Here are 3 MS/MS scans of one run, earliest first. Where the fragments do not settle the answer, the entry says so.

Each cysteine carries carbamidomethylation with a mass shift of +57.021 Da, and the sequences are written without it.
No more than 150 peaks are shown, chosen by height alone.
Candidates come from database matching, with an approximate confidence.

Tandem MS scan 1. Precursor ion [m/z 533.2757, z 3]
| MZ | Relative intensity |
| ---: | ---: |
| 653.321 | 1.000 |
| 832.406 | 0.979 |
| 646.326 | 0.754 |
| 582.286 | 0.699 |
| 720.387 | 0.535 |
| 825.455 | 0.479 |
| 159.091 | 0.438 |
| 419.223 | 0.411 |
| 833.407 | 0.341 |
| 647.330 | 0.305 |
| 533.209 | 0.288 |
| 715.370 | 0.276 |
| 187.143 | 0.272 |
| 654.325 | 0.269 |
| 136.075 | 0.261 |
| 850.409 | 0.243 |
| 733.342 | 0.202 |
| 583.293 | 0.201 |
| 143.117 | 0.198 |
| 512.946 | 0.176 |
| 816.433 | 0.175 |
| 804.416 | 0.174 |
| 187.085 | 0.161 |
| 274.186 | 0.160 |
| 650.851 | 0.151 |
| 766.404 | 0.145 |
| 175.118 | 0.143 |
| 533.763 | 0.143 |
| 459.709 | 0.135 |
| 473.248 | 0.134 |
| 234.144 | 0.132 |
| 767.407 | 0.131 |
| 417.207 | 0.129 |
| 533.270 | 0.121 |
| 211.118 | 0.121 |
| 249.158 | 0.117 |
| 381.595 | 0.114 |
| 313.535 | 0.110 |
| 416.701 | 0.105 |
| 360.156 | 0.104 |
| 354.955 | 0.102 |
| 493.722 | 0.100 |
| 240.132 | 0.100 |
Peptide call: ARPYSAWLAYGQSK 90%
Peak annotations: 234.144 -> y2 | 419.223 -> y4 | 582.286 -> y5 | 653.321 -> y6 | 766.404 -> y7 | 646.326 -> b6 | 832.406 -> b7 | 473.248 -> b8²⁺ | 211.118 -> b2-NH3 | 804.416 -> a7 | 533.270 -> prec³⁺ | 136.075 -> imm(Y) | 159.091 -> imm(W) | 583.293 -> y5 M+1 | 647.330 -> b6 M+1 | 654.325 -> y6 M+1 | 767.407 -> y7 M+1 | 833.407 -> b7 M+1

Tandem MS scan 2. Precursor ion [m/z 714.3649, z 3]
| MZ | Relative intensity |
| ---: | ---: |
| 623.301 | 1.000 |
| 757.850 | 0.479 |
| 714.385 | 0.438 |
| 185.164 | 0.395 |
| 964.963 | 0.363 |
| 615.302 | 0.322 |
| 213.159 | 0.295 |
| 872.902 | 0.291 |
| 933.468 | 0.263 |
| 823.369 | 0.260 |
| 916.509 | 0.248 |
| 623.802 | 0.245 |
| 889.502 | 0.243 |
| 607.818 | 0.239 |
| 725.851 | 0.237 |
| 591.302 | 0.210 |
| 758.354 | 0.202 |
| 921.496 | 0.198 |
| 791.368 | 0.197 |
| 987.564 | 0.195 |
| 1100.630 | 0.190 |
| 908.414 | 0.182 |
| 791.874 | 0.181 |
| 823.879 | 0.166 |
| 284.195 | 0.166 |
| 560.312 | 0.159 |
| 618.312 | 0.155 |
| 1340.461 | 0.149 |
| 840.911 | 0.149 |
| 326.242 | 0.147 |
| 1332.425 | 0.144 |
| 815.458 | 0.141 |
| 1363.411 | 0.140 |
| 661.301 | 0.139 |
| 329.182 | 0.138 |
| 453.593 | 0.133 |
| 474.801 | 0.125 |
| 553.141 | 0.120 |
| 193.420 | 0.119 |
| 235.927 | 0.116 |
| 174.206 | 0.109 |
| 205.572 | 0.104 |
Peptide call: IVLAVMPGDPGRDAAVEQM[Oxidation]R 90%
Peak annotations: 623.301 -> y11²⁺ | 757.850 -> y14²⁺ | 823.369 -> y15²⁺ | 872.902 -> y16²⁺ | 908.414 -> y17²⁺ | 964.963 -> y18²⁺ | 213.159 -> b2 | 326.242 -> b3 | 591.302 -> y11-CH4SO²⁺ | 725.851 -> y14-CH4SO²⁺ | 791.368 -> y15-CH4SO²⁺ | 185.164 -> a2 | 284.195 -> VLA internal | 623.802 -> y11²⁺ M+1 | 758.354 -> y14²⁺ M+1 | 791.874 -> y15-CH4SO²⁺ M+1

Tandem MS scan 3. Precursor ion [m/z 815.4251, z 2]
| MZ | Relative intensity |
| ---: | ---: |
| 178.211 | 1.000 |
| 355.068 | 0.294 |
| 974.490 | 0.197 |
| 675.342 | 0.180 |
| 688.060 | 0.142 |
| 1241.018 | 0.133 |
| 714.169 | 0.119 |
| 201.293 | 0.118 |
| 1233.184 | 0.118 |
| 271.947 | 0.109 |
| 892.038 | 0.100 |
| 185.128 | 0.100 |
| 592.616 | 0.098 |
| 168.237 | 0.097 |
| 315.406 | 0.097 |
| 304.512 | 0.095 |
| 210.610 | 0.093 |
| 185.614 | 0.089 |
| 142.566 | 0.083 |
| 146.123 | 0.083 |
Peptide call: IAAGETLADLGLSQDR 60%
Peak annotations: 675.342 -> y6 | 974.490 -> y9 | 185.128 -> b2

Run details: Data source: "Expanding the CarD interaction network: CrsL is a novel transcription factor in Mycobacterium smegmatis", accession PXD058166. Material from Mycolicibacterium smegmatis was analysed. The sample was digested using trypsin. Instrument and fragmentation method: Orbitrap Fusion Lumos, HCD.